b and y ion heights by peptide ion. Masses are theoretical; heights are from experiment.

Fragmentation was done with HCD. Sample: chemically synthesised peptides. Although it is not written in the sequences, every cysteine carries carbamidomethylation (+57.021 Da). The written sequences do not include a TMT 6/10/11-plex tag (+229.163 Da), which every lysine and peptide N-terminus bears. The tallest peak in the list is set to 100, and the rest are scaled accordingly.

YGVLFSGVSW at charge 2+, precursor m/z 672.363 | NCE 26
205.10	28	y1
292.13	76	y2
391.20	2	y3
448.22	1	y4
535.25	2	y5
549.32	9	b3
662.41	29	b4
682.32	2	y6
809.48	27	b5
896.51	17	b6
953.53	74	b7
1052.60	100	b8
1139.63	35	b9

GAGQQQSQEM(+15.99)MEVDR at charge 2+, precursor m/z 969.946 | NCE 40
175.12	100	y1
287.19	27	b1
290.15	17	y2
358.23	29	b2
389.21	21	y3
415.25	30	b3
518.26	8	y4
543.31	42	b4
649.30	12	y5
671.37	40	b5
799.43	35	b6
886.46	23	b7
1014.52	19	b8
1143.56	14	b9

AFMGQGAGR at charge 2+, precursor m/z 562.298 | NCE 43
175.12	88	y1
232.14	14	y2
301.21	93	b1
303.18	10	y3
360.20	23	y4
448.28	100	b2
488.26	9	y5
545.28	35	y6
579.32	61	b3
636.34	52	b4
676.32	32	y7
764.40	28	b5
821.42	43	b6
823.39	41	y8
892.45	11	b7

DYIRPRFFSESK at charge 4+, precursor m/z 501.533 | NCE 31
345.20	40	b1
376.28	40	y1
463.31	80	y2
514.28	20	b10³⁺
553.65	100	y11³⁺
592.35	20	y3
613.84	40	y8²⁺

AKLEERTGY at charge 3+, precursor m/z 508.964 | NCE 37
182.08	40	y1
239.10	27	y2
301.21	12	b1
329.74	21	b2²⁺
340.15	7	y3
386.28	26	b3²⁺
450.80	100	b4²⁺
496.25	27	y4
515.32	67	b5²⁺
612.84	23	y8²⁺
625.29	46	y5
754.34	10	y6
867.42	13	y7
1029.63	2	b5

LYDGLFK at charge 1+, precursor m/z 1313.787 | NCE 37
343.25	58	b1
376.28	54	y1
506.32	21	b2
523.34	54	y2
621.34	100	b3
636.43	11	y3
678.37	51	b4
693.45	68	y4
791.45	33	b5
808.48	17	y5
938.52	7	b6
971.54	22	y6

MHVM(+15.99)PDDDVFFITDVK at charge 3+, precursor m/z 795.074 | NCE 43
249.64	10	b2²⁺
299.17	30	b3²⁺
361.21	36	b1
372.69	50	b4²⁺
376.28	80	y1
475.34	92	y2
478.73	9	b6²⁺
498.27	100	b2
536.24	14	b7²⁺
590.37	32	y3
593.76	71	b8²⁺
597.34	68	b3
643.29	5	b9²⁺
691.42	45	y4
744.37	50	b4
804.50	14	y5
951.57	6	y6
1098.64	1	y7
1186.51	3	b8

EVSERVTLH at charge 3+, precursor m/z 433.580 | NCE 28
156.08	54	y1
269.16	2	y2
313.19	3	y5²⁺
359.21	3	b1
370.21	1	y3
415.73	6	b5²⁺
458.28	4	b2
465.27	2	b6²⁺
469.28	2	y4
470.76	3	y8²⁺
515.79	38	b7²⁺
545.31	3	b3
572.33	100	b8²⁺
674.36	4	b4
841.45	1	y7
1030.57	2	b7

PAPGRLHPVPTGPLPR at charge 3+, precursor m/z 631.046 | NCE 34
175.12	100	y1
272.17	25	y2
354.72	31	b5²⁺
369.22	11	y7²⁺
398.26	32	b2
467.28	7	y9²⁺
479.79	35	b7²⁺
482.31	6	y4
528.32	21	b8²⁺
539.33	22	y5
552.33	9	b4
577.85	64	b9²⁺
592.35	6	y11²⁺
640.38	12	y6
676.90	6	b11²⁺
705.41	41	b12²⁺
737.43	94	y7
747.44	17	y14²⁺
753.94	10	b13²⁺
782.96	8	y15²⁺
810.48	13	b14²⁺
933.55	98	y9
958.58	14	b7
1070.61	21	y10
1154.70	8	b9
1183.69	12	y11